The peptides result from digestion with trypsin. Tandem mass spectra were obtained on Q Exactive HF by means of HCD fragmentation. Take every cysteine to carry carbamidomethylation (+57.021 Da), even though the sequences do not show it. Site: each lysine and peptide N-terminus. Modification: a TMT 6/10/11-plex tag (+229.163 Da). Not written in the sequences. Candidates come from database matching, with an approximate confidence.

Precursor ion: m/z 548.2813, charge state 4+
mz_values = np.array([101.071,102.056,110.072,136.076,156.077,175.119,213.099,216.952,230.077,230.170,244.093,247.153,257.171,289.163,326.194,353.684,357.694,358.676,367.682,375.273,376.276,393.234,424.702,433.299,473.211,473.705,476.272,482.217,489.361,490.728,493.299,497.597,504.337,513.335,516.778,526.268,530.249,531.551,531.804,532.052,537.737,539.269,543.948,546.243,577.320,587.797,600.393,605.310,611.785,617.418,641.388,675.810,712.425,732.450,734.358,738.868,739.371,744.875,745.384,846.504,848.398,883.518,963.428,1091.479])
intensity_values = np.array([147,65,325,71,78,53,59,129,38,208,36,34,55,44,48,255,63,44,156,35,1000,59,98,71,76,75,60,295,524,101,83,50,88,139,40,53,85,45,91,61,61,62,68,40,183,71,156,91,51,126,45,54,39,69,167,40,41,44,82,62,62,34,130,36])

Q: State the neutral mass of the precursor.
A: The expression (m/z − 1.00728) × 4 evaluates to 2189.096 Da.

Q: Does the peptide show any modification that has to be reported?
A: Nope.

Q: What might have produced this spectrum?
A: AFEHSEEYQQAQHK
Match probability: 0.99
Runners-up: -

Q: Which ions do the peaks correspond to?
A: 376.276 y_1 +K; 513.335 y_2 +H; 257.171 y_2 2+; 641.388 y_3 +Q; 712.425 y_4 +A; 738.868 y_10 2+; 577.320 b_3 +AFE; 357.694 b_4 2+ +H; 530.249 b_7 2+ +SEE; 611.785 b_8 2+ +Y; 675.810 b_9 2+ +Q; 476.272 y_6-NH3 2+; 101.071 Imm-Q; 102.056 Imm-E; 110.072 Imm-H; 136.076 Imm-Y; 230.170 cleaved tag; 739.371 y_10 2+ isotope